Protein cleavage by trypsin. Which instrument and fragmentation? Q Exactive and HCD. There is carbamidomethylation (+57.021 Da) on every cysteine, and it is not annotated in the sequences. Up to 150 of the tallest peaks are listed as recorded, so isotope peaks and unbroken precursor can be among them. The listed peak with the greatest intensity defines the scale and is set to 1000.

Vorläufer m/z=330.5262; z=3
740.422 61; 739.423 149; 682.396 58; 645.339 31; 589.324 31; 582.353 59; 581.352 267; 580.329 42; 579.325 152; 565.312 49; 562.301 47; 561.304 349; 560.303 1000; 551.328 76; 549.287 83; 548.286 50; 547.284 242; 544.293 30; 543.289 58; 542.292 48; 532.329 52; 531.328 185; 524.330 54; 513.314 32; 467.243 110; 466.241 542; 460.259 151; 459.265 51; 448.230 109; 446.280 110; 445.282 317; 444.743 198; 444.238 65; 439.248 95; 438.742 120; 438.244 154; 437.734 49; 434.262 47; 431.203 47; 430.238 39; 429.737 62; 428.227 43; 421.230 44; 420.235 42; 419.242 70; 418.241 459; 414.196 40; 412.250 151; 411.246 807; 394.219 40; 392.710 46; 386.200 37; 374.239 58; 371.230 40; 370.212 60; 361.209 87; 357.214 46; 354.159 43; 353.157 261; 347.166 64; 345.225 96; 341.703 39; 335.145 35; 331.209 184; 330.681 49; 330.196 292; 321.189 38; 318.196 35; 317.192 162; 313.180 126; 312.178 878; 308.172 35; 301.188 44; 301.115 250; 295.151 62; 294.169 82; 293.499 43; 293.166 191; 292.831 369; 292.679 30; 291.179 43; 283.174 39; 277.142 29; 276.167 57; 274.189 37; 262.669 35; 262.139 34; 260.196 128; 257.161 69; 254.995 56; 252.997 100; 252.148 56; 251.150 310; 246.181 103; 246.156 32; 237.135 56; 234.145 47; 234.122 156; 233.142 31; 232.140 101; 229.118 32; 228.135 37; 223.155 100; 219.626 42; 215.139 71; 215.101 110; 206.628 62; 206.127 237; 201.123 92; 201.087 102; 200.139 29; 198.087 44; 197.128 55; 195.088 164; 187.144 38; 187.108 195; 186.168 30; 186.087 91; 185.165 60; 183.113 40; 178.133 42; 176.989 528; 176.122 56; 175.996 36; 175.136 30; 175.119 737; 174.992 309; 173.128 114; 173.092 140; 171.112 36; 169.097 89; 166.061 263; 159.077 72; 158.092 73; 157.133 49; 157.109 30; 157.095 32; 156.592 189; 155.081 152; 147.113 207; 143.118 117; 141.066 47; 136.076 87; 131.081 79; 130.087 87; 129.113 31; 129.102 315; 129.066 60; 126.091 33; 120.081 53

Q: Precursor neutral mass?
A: 988.557 Da, i.e. (m/z − 1.00728) × 3.

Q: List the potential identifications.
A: IHGTGIVHR
Confidence in the match: 99%

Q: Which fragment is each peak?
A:
imm. R 129.113
y(2)++ 156.592
y(2)++ M+1 157.095
y(1)-H2O 157.109
y(1)-NH3 158.092
y(1) 175.119
y(1) M+1 176.122
y(3)++ 206.127
y(3)++ M+1 206.628
a(2) 223.155
b(2) 251.150
y(4)++ 262.669
y(5)++ 291.179
y(8)+++ 292.831
y(8)+++ M+1 293.166
y(8)+++ M+2 293.499
y(2)-H2O 294.169
y(2)-NH3 295.151
b(3) 308.172
y(2) 312.178
y(2) M+1 313.180
y(6)++ 341.703
int HGTG 353.157
int HGTG M+1 354.159
y(7)-H2O++ 361.209
y(7)++ 370.212
int TGIV 371.230
y(3)-NH3 394.219
y(3) 411.246
y(3) M+1 412.250
y(8)-H2O++ 429.737
y(8)-H2O++ M+1 430.238
a(5) 438.244
a(5) M+1 439.248
b(5)-H2O 448.230
b(5) 466.241
b(5) M+1 467.243
y(4) 524.330
a(6) 551.328
b(6) 579.325
b(6) M+1 580.329
y(5) 581.352
y(5) M+1 582.353
y(6) 682.396
y(7) 739.423
y(7) M+1 740.422